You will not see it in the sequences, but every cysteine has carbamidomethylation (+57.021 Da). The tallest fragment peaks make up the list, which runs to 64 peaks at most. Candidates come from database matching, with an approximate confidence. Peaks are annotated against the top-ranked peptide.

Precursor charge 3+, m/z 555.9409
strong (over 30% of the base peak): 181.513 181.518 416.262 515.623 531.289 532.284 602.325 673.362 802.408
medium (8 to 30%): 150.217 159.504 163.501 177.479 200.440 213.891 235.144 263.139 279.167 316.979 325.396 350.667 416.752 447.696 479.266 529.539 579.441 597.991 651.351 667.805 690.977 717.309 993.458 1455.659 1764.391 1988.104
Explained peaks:
- y4, 416.262
- y5 +D, 531.289
- y6 +A, 602.325
- y7 +A, 673.362
- y8 +E, 802.408
- b2 +VY, 263.139
- b9, 993.458
- a2, 235.144
Candidate sequences:
1) VYAEATTQEAADGLAR, fairly confident
Mods: none
Molecular formula: C70H112N20O27
Explained intensity: 35%
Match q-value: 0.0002
Protein: phosphoacetylglucosamine mutase (CHLRE_08g379700v5, A0A2K3DHY7)
Position in protein: 502-517
Taxon: Chlamydomonas reinhardtii
Measured neutral mass: 1664.801 Da

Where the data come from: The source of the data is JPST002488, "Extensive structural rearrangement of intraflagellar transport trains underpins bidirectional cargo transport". The sample was taken from Chlamydomonas reinhardtii. The study determines the structure of retrograde intraflagellar transport trains in Chlamydomonas cilia using cryo-electron tomography and in situ cross-linking mass spectrometry. Cilia from a temperature-sensitive dynein-2 mutant, shifted to the restrictive temperature to enrich retrograde trains, were cross-linked with DSSO during deciliation. Size-exclusion fractions of the digest were analysed by LC-MS in two independent preparations. Sample details: strain: CC-4422 (dhc1b-3, mt+); genotype: dhc1b-3 temperature-sensitive dynein-2 heavy chain mutant; material: cilia; treatment: 34 °C for 10 hours, in situ DSSO cross-linking; medium: Tris-acetate-phosphate (TAP); extract: DSSO cross-linked peptides, size exclusion chromatography fraction; fraction: SEC C4. The protease here was trypsin. Instrument: Orbitrap Eclipse.